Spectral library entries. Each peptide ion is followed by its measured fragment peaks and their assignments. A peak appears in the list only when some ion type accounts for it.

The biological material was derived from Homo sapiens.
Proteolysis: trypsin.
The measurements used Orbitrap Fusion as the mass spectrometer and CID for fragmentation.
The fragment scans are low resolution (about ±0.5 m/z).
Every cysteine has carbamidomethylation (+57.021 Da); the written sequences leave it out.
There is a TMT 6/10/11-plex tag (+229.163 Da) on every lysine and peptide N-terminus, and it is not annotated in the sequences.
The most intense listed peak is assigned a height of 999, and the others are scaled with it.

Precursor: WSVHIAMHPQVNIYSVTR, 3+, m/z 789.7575
462.3	509	y4
588.8	231	y10++
602.4	233	b3
722.9	799	y12++
739.6	572	b4
852.5	354	y7 or b5
872.2	601	b13++
1054.6	310	b7
1176.7	999	y10
1177.8	279	y10 isotope
1191.6	228	b8
Conf.: 0.98

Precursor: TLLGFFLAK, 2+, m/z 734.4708
331.3	207	b1
376.3	569	y1
444.3	468	b2
447.2	330	y2
529.4	136	a3
557.4	653	b3
560.4	343	y3
614.4	415	b4
707.4	750	y4
725.5	465	prec-H2O++
761.5	338	b5
854.3	364	y5
908.5	329	b6
911.5	999	y6
912.5	135	y6 isotope
1021.6	372	b7
1024.6	452	y7
1092.6	238	b8
1137.8	267	y8
Conf.: 0.99

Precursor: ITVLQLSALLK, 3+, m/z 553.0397
376.3	543	y1
377.4	47	y1 isotope
449.4	102	b6++
471.4	29	y2-H2O
483.8	121	b7-H2O++
489.5	372	y2
519.4	569	b8-H2O++
528.5	229	b8++
585.0	778	b9++
602.4	150	y3
603.5	21	y3 isotope
641.6	999	b10++
673.4	24	y4
760.5	12	y5
784.4	29	b5
1055.7	11	b8
Conf.: 0.99

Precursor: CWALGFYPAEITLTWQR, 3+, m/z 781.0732
303.2	51	y2
489.4	505	y3
590.3	664	y4
591.4	119	y4 isotope
608.0	745	y10++
647.3	63	b3
689.5	215	y11++
703.3	230	y5
704.4	70	y5 isotope
713.1	268	b10++
760.4	163	b4
763.3	116	y12++
769.5	399	b11++
804.4	345	y6
811.2	303	b12-H2O++
817.4	248	b5
818.5	45	b5 isotope
820.2	425	b12++
867.8	999	b13-H2O++
917.6	172	y7
927.3	659	b14++
964.5	465	b6
1046.7	101	y8
1127.7	628	b7
1128.7	253	b7 isotope
1214.8	240	y10
1215.8	108	y10 isotope
Conf.: 0.99